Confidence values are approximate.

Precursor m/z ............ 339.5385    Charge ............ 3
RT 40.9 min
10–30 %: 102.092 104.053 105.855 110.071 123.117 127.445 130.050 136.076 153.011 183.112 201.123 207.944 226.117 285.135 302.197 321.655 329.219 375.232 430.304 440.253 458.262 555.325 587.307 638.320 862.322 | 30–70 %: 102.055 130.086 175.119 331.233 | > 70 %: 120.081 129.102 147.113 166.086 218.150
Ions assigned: 147.113 y1; 218.150 y2; 331.233 y3; 430.304 y4; 329.219 b3; 458.262 b4; 587.307 b5; 129.102 y1-H2O; 130.086 y1-NH3; 201.123 y2-NH3; 440.253 b4-H2O; 102.055 imm E
Likeliest peptide: KSLEEVLAK (99%)
Modified residues: none
Elemental formula: C45H81N11O15
Explained intensity: 52%
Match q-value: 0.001
Observed mass: 1015.594 Da
Residues the ladder does not order: K1-L3

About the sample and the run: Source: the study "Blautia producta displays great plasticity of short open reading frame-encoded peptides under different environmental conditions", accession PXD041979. The analysed material came from Blautia producta ATCC 27340 = DSM 2950. Recorded for this sample: strain: DSM 2950; genome: CP039126; material: cells; time: exponential phase; medium: YCFA; extract: low-molecular-weight fraction, basic depletion (ACN/TEAB). Proteolysis: trypsin. MS2 fragmentation method: HCD.